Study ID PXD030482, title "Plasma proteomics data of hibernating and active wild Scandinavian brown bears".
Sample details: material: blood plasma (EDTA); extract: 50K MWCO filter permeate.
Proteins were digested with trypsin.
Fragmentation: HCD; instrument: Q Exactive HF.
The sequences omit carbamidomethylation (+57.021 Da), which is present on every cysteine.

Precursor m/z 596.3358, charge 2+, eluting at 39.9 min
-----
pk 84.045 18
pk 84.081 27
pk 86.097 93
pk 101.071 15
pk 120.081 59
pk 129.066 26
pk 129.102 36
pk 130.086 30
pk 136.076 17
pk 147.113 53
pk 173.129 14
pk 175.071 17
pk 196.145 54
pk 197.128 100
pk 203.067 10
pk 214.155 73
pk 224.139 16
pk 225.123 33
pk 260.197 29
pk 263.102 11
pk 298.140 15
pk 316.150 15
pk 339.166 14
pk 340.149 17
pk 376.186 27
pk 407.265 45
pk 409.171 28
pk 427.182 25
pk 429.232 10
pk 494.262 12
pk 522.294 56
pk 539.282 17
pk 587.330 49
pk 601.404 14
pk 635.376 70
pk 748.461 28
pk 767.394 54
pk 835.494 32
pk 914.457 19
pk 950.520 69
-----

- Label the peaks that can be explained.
  y1 +K at 147.113, y2 +L at 260.197, y3 +F at 407.265, y4 +D at 522.294, y5 +I at 635.376, y6 +L at 748.461, y7 +S at 835.494, y8 +D at 950.520, y1-H2O at 129.102, y1-NH3 at 130.086, b2-H2O at 224.139, b2-NH3 at 225.123, b3-H2O at 339.166, b3-NH3 at 340.149, b4-NH3 at 427.182, b5-H2O at 539.282, b7-H2O at 767.394, b8-H2O at 914.457, a1 at 101.071, a2 at 214.155, p-H2O++ at 587.330, internal DS-CO at 175.071, internal DS at 203.067, internal DF at 263.102, internal IDS-H2O at 298.140, internal IDS at 316.150, internal IDF at 376.186, internal IDSL at 429.232, immonium Q-NH3 at 84.045, immonium K-NH3 at 84.081, immonium L/I at 86.097, immonium F at 120.081

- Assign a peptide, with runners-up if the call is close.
  QIDSLIDFLK (99%)

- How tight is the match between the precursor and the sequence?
  A theoretical m/z of 596.3346 puts the error at +2.0 ppm.

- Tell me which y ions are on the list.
  y1, y2, y3, y4, y5, y6, y7 and y8.

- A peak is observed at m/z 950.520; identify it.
  The ion y8 accounts for m/z 950.520: the last 8 residues (DSLIDFLK), charge 1+.

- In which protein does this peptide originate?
  Apolipoprotein B (APOB, A0A452SJS0, Ursus americanus), residues 4054 to 4063; it is shared, with other genes numbering 1.